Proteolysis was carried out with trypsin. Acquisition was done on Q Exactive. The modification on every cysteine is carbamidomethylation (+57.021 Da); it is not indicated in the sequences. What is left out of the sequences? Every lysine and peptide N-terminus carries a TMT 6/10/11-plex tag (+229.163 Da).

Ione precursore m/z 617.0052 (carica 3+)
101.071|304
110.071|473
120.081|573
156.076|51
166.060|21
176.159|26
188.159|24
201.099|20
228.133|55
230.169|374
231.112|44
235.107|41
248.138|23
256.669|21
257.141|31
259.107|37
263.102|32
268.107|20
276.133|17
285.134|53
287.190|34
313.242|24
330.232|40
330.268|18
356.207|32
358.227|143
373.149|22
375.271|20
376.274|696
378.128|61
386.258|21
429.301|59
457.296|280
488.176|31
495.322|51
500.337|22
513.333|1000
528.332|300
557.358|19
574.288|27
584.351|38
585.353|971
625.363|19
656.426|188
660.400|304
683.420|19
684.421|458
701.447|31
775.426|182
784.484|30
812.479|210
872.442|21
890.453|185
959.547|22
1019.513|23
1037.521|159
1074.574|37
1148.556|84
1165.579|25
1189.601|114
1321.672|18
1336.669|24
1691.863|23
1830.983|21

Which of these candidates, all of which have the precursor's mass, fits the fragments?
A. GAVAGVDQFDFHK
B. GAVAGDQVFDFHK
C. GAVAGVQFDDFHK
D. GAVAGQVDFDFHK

Option C. Count of matched b and y ions: 15 for A, 13 for B, 19 for C and 15 for D.

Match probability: 99%
Peak identities: 513.333 y2 | 585.353 b5 | 376.274 y1 | 120.081 imm F | 110.071 imm H | 684.421 b6 | 230.169 whole tag | 101.071 imm Q | 660.400 y3 | 528.332 b4 | 457.296 b3 | 812.479 b7 | 656.426 a6 | 890.453 y5 | 775.426 y4 | 1037.521 y6 | 358.227 b2 | 1189.601 b10 | 1148.556 y7-NH3 | 378.128 internal FDD | 429.301 a3 | 228.133 internal VQ | 285.134 internal FH | 495.322 y2-H2O | 235.107 internal FD-CO | 330.232 a2 | 1074.574 b9 | 287.190 b1 | 263.102 internal FD | 257.141 internal FH-CO | 784.484 a7 | 574.288 y7-H2O++ | 1165.579 y7 | 1336.669 b11 | 1019.513 y6-H2O | 248.138 internal QF-CO | 959.547 b8 | 500.337 a4 | 872.442 y5-H2O | 557.358 a5 | 1321.672 y9 | 276.133 internal QF